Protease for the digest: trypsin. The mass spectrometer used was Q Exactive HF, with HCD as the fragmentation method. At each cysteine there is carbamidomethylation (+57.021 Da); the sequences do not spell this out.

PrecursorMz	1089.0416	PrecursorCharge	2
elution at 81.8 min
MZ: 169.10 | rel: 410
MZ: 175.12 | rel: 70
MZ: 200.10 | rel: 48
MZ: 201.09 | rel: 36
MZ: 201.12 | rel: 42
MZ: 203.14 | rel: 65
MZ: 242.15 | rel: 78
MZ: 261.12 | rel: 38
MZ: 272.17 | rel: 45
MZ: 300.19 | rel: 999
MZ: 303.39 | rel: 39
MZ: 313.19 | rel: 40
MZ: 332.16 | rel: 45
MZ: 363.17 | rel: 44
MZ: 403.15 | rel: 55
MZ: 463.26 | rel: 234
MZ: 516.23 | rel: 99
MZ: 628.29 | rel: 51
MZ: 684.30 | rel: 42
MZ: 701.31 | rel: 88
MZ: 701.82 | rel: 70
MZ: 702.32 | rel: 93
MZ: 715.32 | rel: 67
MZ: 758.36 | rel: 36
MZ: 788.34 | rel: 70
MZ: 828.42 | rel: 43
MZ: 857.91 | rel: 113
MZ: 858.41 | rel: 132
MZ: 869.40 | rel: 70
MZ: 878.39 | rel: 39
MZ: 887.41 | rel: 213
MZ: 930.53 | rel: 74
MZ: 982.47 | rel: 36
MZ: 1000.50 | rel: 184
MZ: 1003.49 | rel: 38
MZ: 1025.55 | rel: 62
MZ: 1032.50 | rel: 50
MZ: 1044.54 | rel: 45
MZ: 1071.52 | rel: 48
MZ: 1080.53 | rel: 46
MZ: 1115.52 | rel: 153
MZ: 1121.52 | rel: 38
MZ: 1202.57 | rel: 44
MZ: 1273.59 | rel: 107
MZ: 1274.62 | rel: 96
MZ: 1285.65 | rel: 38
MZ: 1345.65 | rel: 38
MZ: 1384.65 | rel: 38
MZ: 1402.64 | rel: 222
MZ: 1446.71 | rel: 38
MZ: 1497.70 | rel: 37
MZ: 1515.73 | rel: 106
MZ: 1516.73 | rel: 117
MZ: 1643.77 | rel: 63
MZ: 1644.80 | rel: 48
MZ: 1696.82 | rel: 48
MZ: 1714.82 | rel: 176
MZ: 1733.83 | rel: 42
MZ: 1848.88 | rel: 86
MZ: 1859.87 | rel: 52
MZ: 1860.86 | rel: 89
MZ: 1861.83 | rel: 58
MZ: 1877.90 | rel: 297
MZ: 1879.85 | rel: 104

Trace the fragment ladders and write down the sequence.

Precursor neutral mass is 2176.069 Da (m/z 1089.0416, charge state 2+).

For the y series, read from the C-terminus and start from water plus a proton (19.018):
y2 203.14: +184.12 = a mass that would fit A + L/I
y3 300.19: +97.05 = P
y4 463.26: +163.07 = Y
Step from the last y ion to MH+: 1713.82 = an open gap

b ions, from the N-terminus, starting at a proton (1.007):
b(n) 516.23: +515.22 = an open gap
b(n) 701.31: +185.08 = a mass that would fit A + N, or G + Q
b(n) 788.34: +87.03 = S
b(n) 887.41: +99.07 = V
b(n) 1000.50: +113.09 = L/I
b(n) 1115.52: +115.02 = D
b(n) 1202.57: +87.05 = S
b(n) 1273.59: +71.02 = A
b(n) 1402.64: +129.05 = E
b(n) 1515.73: +113.09 = L/I
b(n) 1643.77: +128.04 = Q
b(n) 1714.82: +71.05 = A
b(n) 1877.90: +163.08 = Y
Gap from the last b ion to MH+ - H2O: 281.17 = an open gap

Together the steps give [515.22][185.08]SVLDSAELQAYP[184.12], with each open stretch written as its mass. Each L may be isoleucine.

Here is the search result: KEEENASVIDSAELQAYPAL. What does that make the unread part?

KEEE weighs 515.223, for the gap of 515.22.
NA weighs 185.080, for the gap of 185.08.
AL weighs 184.121, for the gap of 184.12.
Whole peptide: calculated 2176.054 Da, measured 2176.069.

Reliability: confident, 99%
Peaks accounted for: 300.19: y(3), 169.10: int(PA), 1877.90: b(17), 463.26: y(4), 1402.64: b(13), 887.41: b(8), 1000.50: b(9), 1714.82: b(16), 1115.52: b(10), 858.41: b(16) 2+ isotope, 1516.73: b(14) isotope, 857.91: b(16) 2+, 1273.59: b(12), 1515.73: b(14), 516.23: b(4), 702.32: b(13) 2+ isotope, 1860.86: b(17)-NH3, 701.31: b(6), 242.15: int(LQ), 701.82: b(13) 2+, 788.34: b(7), 869.40: b(8)-H2O, 203.14: y(2), 1643.77: b(15), 403.15: int(DSAE), 1859.87: b(17)-H2O, 628.29: b(12)-H2O 2+, 1696.82: b(16)-H2O, 200.10: int(QA), 1644.80: y(16)-NH3, 1080.53: prec-NH3 2+, 1044.54: y(10)-H2O, 332.16: int(AYP), 1202.57: b(11), 363.17: int(QAY), 313.19: int(LQA), 261.12: int(YP), 1384.65: b(13)-H2O, 1497.70: b(14)-H2O, 758.36: b(14) 2+, 201.09: int(AE)